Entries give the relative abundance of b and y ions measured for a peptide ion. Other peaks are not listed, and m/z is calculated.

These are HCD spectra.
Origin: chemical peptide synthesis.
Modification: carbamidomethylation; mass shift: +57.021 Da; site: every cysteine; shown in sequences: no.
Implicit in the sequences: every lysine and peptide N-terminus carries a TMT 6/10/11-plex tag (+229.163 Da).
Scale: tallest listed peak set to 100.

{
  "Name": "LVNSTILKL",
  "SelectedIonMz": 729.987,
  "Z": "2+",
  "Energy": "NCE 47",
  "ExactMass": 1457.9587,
  "peaks": [[343.254, 100, "b1"], [442.323, 35, "b2"], [489.360, 34, "y2"], [556.366, 30, "b3"], [602.444, 23, "y3"], [643.398, 24, "b4"], [715.528, 5, "y4"], [744.445, 34, "b5"], [816.576, 2, "y5"], [857.529, 12, "b6"], [903.608, 3, "y6"], [970.613, 4, "b7"], [1017.651, 3, "y7"], [1116.719, 2, "y8"]]
}

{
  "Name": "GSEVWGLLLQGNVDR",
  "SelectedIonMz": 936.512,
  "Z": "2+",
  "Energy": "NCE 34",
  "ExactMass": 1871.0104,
  "peaks": [[175.119, 100, "y1"], [287.192, 16, "b1"], [290.146, 7, "y2"], [374.224, 17, "b2"], [389.214, 4, "y3"], [503.266, 82, "b3"], [560.279, 19, "y5"], [602.335, 66, "b4"], [688.337, 13, "y6"], [788.414, 26, "b5"], [801.421, 16, "y7"], [845.435, 25, "b6"], [914.505, 18, "y8"], [958.520, 36, "b7"], [1027.589, 7, "y9"], [1071.604, 24, "b8"], [1084.611, 27, "y10"], [1184.688, 11, "b9"], [1270.690, 21, "y11"], [1312.746, 5, "b10"], [1369.768, 8, "b11"], [1498.801, 1, "y13"], [1585.833, 1, "y14"], [1697.906, 2, "b14"]]
}

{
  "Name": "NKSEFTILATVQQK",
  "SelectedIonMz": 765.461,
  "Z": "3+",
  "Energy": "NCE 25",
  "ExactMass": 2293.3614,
  "peaks": [[316.700, 5, "y3++"], [344.213, 1, "b1"], [351.239, 2, "b2++"], [366.234, 2, "y4++"], [376.276, 28, "y1"], [394.755, 2, "b3++"], [416.758, 1, "y5++"], [452.277, 1, "y6++"], [459.276, 15, "b4++"], [504.334, 32, "y2"], [508.819, 1, "y7++"], [532.811, 15, "b5++"], [583.335, 70, "b6++"], [632.393, 52, "y3"], [639.877, 98, "b7++"], [696.419, 100, "b8++"], [731.461, 27, "y4"], [731.937, 76, "b9++"]]
}

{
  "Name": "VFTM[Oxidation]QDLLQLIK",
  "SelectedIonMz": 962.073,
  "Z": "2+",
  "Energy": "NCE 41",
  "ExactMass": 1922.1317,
  "peaks": [[329.239, 95, "b1"], [376.276, 100, "y1"], [476.307, 52, "b2"], [489.360, 51, "y2"], [577.355, 46, "b3"], [602.444, 41, "y3"], [724.390, 6, "b4"], [730.502, 28, "y4"], [843.586, 17, "y5"], [852.449, 2, "b5"], [956.671, 17, "y6"], [967.476, 15, "b6"], [1071.698, 7, "y7"], [1080.560, 7, "b7"], [1193.644, 4, "b8"], [1199.756, 4, "y8"], [1321.702, 3, "b9"]]
}

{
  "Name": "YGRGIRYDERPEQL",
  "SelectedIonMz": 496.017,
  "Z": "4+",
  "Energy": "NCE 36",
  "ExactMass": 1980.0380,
  "peaks": [[132.102, 20, "y1"], [303.682, 13, "b3++"], [311.526, 7, "b6+++"], [404.223, 100, "b8+++"], [447.237, 13, "b9+++"], [450.255, 7, "b2"], [499.270, 7, "b10+++"], [574.636, 40, "b12+++"], [603.299, 7, "y9++"], [605.830, 7, "b8++"], [617.322, 7, "b13+++"], [688.352, 7, "y11++"], [771.400, 27, "y6"]]
}

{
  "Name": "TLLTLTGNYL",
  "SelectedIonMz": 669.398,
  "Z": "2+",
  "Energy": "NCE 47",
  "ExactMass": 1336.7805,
  "peaks": [[132.102, 5, "y1"], [295.165, 7, "y2"], [331.218, 58, "b1"], [444.302, 100, "b2"], [557.386, 94, "b3"], [658.434, 88, "b4"], [771.518, 17, "b5"], [872.565, 4, "b6"], [929.587, 3, "b7"]]
}

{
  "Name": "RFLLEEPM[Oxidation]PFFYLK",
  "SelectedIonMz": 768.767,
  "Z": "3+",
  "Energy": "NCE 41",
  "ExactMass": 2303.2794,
  "peaks": [[193.639, 3, "b1++"], [267.173, 2, "b2++"], [323.716, 5, "b3++"], [376.276, 77, "y1"], [380.258, 9, "b4++"], [386.271, 11, "b1"], [444.779, 42, "b5++"], [489.360, 63, "y2"], [509.300, 49, "b6++"], [522.310, 1, "y6++"], [533.340, 4, "b2"], [557.827, 100, "b7++"], [631.344, 16, "b8++"], [646.424, 8, "b3"], [652.423, 62, "y3"], [753.405, 1, "b10++"], [759.508, 9, "b4"], [799.492, 47, "y4"], [886.481, 1, "y12++"], [888.550, 24, "b5"], [946.560, 14, "y5"], [1017.593, 29, "b6"], [1043.613, 24, "y6"], [1114.646, 4, "b7"], [1261.681, 3, "b8"]]
}

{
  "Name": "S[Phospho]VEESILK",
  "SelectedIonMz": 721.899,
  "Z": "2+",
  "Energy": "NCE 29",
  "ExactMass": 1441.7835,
  "peaks": [[376.276, 100, "y1"], [397.169, 72, "b1"], [489.360, 66, "y2"], [496.237, 4, "b2"], [602.444, 25, "y3"], [625.280, 28, "b3"], [689.476, 61, "y4"], [754.322, 33, "b4"], [818.518, 37, "y5"], [841.354, 6, "b5"], [947.561, 31, "y6"], [954.438, 5, "b6"], [1046.630, 38, "y7"], [1067.522, 12, "b7"]]
}

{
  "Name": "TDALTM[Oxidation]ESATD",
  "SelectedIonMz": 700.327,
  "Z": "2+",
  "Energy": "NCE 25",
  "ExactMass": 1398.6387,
  "peaks": [[134.045, 3, "y1"], [235.092, 100, "y2"], [306.130, 13, "y3"], [393.162, 5, "y4"], [446.245, 6, "b2"], [517.282, 9, "b3"], [522.204, 4, "y5"], [630.366, 63, "b4"], [669.240, 6, "y6"], [731.414, 60, "b5"], [770.287, 3, "y7"], [878.449, 29, "b6"], [1007.492, 33, "b7"], [1094.524, 31, "b8"], [1165.561, 50, "b9"]]
}

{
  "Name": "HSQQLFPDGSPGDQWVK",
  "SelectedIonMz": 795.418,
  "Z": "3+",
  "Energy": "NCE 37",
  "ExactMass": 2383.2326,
  "peaks": [[291.664, 16, "b3++"], [355.693, 100, "b4++"], [367.229, 26, "b1"], [376.276, 79, "y1"], [412.235, 21, "b5++"], [454.261, 14, "b2"], [475.344, 67, "y2"], [485.769, 2, "b6++"], [529.795, 19, "y7++"], [582.320, 39, "b3"], [661.423, 38, "y3"], [707.862, 2, "y11++"], [710.378, 63, "b4"], [789.482, 19, "y4"], [823.462, 46, "b5"], [904.509, 6, "y5"], [961.530, 10, "y6"], [970.531, 31, "b6"], [1058.583, 23, "y7"], [1145.615, 1, "y8"], [1182.610, 3, "b8"], [1202.637, 4, "y9"], [1239.632, 2, "b9"], [1317.664, 2, "y10"], [1326.664, 2, "b10"], [1414.716, 6, "y11"]]
}

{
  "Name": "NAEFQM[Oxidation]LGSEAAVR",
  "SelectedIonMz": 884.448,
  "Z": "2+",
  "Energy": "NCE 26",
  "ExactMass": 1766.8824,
  "peaks": [[175.119, 100, "y1"], [274.187, 6, "y2"], [344.213, 72, "b1"], [345.224, 6, "y3"], [415.250, 47, "b2"], [416.262, 90, "y4"], [544.293, 97, "b3"], [545.304, 21, "y5"], [632.336, 9, "y6"], [689.358, 65, "y7"], [691.361, 41, "b4"], [712.846, 12, "y13++"], [802.442, 24, "y8"], [819.420, 44, "b5"], [949.477, 16, "y9"], [1077.536, 16, "y10"], [1079.539, 37, "b7"], [1224.604, 32, "y11"], [1352.635, 10, "b10"], [1353.647, 15, "y12"], [1424.684, 9, "y13"]]
}